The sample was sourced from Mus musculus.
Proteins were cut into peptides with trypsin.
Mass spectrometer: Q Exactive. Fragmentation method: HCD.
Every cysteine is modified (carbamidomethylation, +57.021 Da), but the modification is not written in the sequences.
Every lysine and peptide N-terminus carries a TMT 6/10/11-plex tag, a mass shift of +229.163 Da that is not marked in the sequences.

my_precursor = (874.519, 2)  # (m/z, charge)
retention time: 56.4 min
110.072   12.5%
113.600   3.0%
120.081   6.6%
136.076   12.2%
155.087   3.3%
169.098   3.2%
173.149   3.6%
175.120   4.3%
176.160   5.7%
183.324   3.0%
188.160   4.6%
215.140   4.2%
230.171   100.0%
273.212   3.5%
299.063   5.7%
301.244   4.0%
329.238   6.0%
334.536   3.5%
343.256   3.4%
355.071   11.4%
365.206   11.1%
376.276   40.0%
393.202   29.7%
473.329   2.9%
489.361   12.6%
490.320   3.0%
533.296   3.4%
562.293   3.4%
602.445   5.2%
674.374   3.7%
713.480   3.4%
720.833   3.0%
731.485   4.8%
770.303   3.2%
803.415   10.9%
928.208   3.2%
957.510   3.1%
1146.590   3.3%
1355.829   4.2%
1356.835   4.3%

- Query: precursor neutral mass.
  The expression (m/z − 1.00728) × 2 evaluates to 1747.023 Da.

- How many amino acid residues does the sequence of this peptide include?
  11 amino acid residues.

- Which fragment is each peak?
  y1 +K (376.276) | y2 +L (489.361) | y3 +I (602.445) | y4 +E (731.485) | y10 (1355.829) | b1 +M(diox) (393.202) | b4 +PAL (674.374) | b5 +E (803.415) | b8 +TLE (1146.590) | y4-H2O (713.480) | a1 (365.206) | a3 (533.296) | intact tag (230.171) | y10 isotope (1356.835)

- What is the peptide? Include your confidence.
  M(diox)PALETLEILK
Conf.: fairly high